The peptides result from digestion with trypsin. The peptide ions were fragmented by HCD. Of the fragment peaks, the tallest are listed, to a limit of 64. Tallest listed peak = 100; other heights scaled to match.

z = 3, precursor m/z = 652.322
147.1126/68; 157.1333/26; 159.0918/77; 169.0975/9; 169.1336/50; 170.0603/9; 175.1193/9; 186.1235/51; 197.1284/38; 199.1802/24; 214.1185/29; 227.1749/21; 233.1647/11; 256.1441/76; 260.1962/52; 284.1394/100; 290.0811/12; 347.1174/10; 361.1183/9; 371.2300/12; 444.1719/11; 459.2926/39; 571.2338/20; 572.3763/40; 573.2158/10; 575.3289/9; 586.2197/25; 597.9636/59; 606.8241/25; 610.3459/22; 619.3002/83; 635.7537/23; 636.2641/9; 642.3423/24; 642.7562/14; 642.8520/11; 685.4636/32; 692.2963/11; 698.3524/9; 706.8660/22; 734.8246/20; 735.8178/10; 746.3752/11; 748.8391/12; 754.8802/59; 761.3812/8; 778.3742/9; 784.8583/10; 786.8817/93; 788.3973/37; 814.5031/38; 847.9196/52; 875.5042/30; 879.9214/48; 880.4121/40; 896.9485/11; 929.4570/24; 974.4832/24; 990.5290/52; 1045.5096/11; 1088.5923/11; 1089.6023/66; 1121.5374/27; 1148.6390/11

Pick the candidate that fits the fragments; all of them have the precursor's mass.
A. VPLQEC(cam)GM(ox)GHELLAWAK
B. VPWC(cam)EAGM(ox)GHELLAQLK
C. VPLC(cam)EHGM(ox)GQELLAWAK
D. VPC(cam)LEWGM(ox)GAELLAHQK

Select B (VPWC(cam)EAGM(ox)GHELLAQLK). Matched b and y ions: 3 for A, 16 for B, 3 for C and 3 for D.

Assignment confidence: 99%
Peak assignments: 786.88 (y14^2); 619.30 (y16^3); 159.09 (immonium W); 147.11 (y1); 754.88 (y14-CH4SO^2); 847.92 (y15-CH4SO^2); 260.20 (y2); 169.13 (a2); 879.92 (y15^2); 572.38 (y5); 459.29 (y4); 197.13 (b2); 814.50 (y7); 685.46 (y6); 606.82 (y11^2); 642.34 (y12^2); 635.75 (b11^2); 610.35 (y12-CH4SO^2); 706.87 (y13^2); 571.23 (b10^2); 371.23 (y3-NH3); 748.84 (b13^2); 444.17 (internal-PWC(cam)); 692.30 (b12^2); 1148.64 (y11-CH4SO); 573.22 (internal-PWC(cam)E); 778.37 (y14-NH3^2); 698.35 (y13-NH3^2); 361.12 (internal-C(cam)EA)